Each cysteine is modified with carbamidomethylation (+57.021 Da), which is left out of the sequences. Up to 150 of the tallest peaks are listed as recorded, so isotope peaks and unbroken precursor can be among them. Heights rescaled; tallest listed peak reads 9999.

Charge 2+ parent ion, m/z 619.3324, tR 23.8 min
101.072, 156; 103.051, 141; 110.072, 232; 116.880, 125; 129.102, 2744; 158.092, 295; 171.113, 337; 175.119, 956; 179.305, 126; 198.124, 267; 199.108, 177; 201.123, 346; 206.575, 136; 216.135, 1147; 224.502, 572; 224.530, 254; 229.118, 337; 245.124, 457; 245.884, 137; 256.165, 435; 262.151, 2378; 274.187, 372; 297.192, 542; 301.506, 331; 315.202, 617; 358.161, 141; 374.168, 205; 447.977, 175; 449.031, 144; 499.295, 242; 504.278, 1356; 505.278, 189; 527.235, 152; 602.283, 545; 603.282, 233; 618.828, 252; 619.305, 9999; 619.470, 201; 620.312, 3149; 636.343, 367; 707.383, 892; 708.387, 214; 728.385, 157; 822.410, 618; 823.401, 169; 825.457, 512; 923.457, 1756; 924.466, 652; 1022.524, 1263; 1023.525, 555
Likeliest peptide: SKVTDAAYQVR
Confidence: 99%
Formula: C53H88N16O18
Monoisotopic mass: 1236.6463 Da
Error: +3.2 ppm
Explained intensity: 30%
Cleavages seen: 7 of 10
Precursor neutral mass: 1236.650 Da
Peak annotations:
101.072 → imm Q
158.092 → y(1)-17
175.119 → y(1)
198.124 → b(2)-18
199.108 → b(2)-17
201.123 → VT internal
216.135 → b(2)
274.187 → y(2)
297.192 → b(3)-18
315.202 → b(3)
636.343 → y(5)
707.383 → y(6)
708.387 → y(6) isotope
822.410 → y(7)
923.457 → y(8)
924.466 → y(8) isotope
1022.524 → y(9)
1023.525 → y(9) isotope

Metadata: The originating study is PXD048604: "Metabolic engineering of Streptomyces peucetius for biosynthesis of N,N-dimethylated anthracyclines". Organism(s): Streptomyces peucetius subsp. caesius. Peptides were produced with trypsin as the protease. Instrument: Q Exactive HF; fragmentation: HCD.